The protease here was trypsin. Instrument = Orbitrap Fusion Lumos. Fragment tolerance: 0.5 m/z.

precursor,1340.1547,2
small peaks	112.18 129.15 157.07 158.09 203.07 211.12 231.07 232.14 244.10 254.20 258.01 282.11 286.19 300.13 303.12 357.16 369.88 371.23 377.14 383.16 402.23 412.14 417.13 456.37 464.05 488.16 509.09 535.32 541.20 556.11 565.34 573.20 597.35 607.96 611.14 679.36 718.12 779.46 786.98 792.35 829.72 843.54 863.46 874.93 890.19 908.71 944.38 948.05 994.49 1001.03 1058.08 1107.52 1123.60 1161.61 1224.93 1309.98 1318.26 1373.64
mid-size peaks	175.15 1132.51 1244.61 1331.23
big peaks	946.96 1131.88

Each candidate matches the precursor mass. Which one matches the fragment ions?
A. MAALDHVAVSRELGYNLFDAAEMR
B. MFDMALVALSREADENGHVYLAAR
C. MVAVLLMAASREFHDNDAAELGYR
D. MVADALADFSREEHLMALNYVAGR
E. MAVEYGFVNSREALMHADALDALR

Chosen: D (MVADALADFSREEHLMALNYVAGR). Number of matched b and y ions: 4 for A, 6 for B, 7 for C, 26 for D and 2 for E.

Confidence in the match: 0.99
Fragment matches:
mz,ion
157.07,y1-H2O
158.09,y1-NH3
175.15,y1
203.07,a2
231.07,b2
232.14,y2
286.19,y3-NH3
303.12,y3
402.23,y4
417.13,b4
488.16,b5
565.34,y5
573.20,a6
679.36,y6
792.35,y7
829.72,y14++
863.46,y8
946.96,y16++
994.49,y9
1107.52,y10
1131.88,y20++
1244.61,y11
1331.23,precursor-H2O++
1373.64,y12